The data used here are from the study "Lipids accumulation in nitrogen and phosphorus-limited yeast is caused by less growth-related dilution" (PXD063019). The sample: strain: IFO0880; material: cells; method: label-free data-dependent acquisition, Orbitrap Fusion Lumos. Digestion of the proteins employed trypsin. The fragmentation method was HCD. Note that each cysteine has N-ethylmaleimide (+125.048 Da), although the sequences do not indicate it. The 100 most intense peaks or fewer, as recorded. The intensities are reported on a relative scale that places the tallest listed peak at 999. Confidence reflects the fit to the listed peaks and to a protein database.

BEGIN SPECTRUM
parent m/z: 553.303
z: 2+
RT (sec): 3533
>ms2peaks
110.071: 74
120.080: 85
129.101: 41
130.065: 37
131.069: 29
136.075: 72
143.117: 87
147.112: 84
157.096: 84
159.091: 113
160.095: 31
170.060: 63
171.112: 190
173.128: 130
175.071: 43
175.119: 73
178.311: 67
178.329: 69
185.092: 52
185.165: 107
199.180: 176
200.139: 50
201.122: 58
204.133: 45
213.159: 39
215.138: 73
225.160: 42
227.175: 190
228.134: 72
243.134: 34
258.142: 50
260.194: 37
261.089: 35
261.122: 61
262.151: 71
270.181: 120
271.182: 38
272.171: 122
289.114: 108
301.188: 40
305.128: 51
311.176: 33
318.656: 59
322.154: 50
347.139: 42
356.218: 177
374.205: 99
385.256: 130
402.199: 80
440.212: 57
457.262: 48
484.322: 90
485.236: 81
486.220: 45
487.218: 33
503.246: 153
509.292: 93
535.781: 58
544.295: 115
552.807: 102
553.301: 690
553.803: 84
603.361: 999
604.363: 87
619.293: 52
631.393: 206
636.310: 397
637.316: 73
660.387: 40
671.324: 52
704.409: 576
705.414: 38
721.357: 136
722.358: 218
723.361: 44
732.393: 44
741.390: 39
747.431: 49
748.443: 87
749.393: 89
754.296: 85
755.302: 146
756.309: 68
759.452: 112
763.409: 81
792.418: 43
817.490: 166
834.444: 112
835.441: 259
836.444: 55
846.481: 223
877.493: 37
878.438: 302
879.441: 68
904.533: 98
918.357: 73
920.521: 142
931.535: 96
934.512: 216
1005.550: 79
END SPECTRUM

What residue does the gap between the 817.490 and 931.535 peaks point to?
Observed difference: 114.045. Matching residue: asparagine (N). Residue mass: 114.043.

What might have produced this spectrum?
- SSNLTPALFR, 99%

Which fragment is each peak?
immonium F at 120.080, b2 at 175.071, y1 at 175.119, a3 at 261.122, b3 at 289.114, a4 at 374.205, b4 at 402.199, y8-18^2 at 457.262, b5-18 at 485.236, b5-17 at 486.220, b5 at 503.246, prec-18^2 at 544.295, prec^2 at 553.301, prec^2+i at 553.803, y5 at 603.361, y5+i at 604.363, y6 at 704.409, y6+i at 705.414, y7 at 817.490, y8 at 931.535